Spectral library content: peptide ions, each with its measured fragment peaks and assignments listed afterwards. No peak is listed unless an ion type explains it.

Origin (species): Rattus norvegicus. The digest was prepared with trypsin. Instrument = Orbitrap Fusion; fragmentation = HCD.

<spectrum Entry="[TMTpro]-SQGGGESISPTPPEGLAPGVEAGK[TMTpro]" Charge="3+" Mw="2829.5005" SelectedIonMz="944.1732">
<mz>155.081 171.113 181.097 195.113 199.108 227.102 254.150 284.124 286.139 296.160 305.214 324.155 381.177 383.192 392.246 451.320 454.229 481.285 494.261 508.341 520.305 565.298 577.326 579.378 634.347 690.410 691.369 708.421 763.430 763.932 792.415 807.488 820.412 864.511 879.450 889.433 907.444 961.563 992.531 1002.515 1020.527 1032.601 1033.605 1089.549 1107.560 1108.562 1277.665 1287.652 1288.653 1305.660 1306.663</mz>
<int>30 7 7 13 11 8 19 6 6 6 19 28 17 14 13 31 7 27 27 63 16 41 11 49 12 7 17 40 39 66 6 8 26 11 6 18 34 100 10 12 34 13 15 13 34 34 7 6 9 22 24</int>
<assignment>"int. PG" "int. GL" "int. PT-H2O" "int. PP" "int. PT" "int. PE" "int. PGV" "int. PEG" "int. SPT" "int. PTP" "cleaved tag" "int. PPE" "int. PPEG" "int. SPTP" "b1" "y1" "int. PGVEA" "y7 2+" "int. PPEGL" "y2" "b2" "int. PPEGLA" "b3" "y3" "b4" "y4-H2O" "b5" "y4" "y13 2+" "y13 2+ iso1" "a6" "y5" "b6" "y6" "a7" "b7-H2O" "b7" "y7" "a8" "b8-H2O" "b8" "y8" "y8 iso1" "b9-H2O" "b9" "b9 iso1" "a11" "b11-H2O" "b11-H2O iso1" "b11" "b11 iso1"</assignment>
</spectrum>
Confidence: 0.99

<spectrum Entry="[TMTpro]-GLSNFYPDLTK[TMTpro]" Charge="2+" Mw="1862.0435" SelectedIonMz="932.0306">
<mz>120.081 136.076 202.082 213.087 305.215 362.236 447.325 451.320 475.320 552.367 562.352 648.399 658.384 665.452 676.395 780.479 795.468 823.463 859.522 877.531 923.021 958.531 968.513 969.496 986.526 1040.594 1187.665 1198.606 1311.695</mz>
<int>6 6 5 4 44 39 19 70 39 36 22 8 6 42 67 5 32 72 5 100 7 26 4 6 57 20 5 20 5</int>
<assignment>"immonium F" "immonium Y" "int. SN" "int. PD" "cleaved tag" "b1" "a2" "y1" "b2" "y2" "b3" "a4" "b4-H2O" "y3" "b4" "y4" "a5" "b5" "y5-H2O" "y5" "precursor-H2O 2+" "a6" "b6-H2O" "b6-NH3" "b6" "y6" "y7" "b8" "b9"</assignment>
</spectrum>
Confidence: 0.99

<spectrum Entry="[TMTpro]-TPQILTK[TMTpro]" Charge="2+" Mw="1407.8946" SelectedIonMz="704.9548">
<mz>198.124 226.119 305.214 339.203 378.267 406.262 451.320 452.286 502.327 534.357 552.368 553.334 603.378 631.373 647.442 665.452 695.949 716.463 744.457 778.536 857.542 906.595 958.590 985.637 1003.647</mz>
<int>2 26 29 20 26 100 34 8 2 3 41 2 5 22 3 37 4 8 19 15 12 2 5 3 51</int>
<assignment>"int. PQ-CO" "int. PQ" "cleaved tag" "int. PQI" "a1" "b1" "y1" "int. PQIL" "y6 2+" "y2-H2O" "y2" "int. PQILT" "a3" "b3" "y3-H2O" "y3" "precursor-H2O 2+" "a4" "b4" "y4" "b5" "y5" "b6" "y6-H2O" "y6"</assignment>
</spectrum>
Confidence: 0.99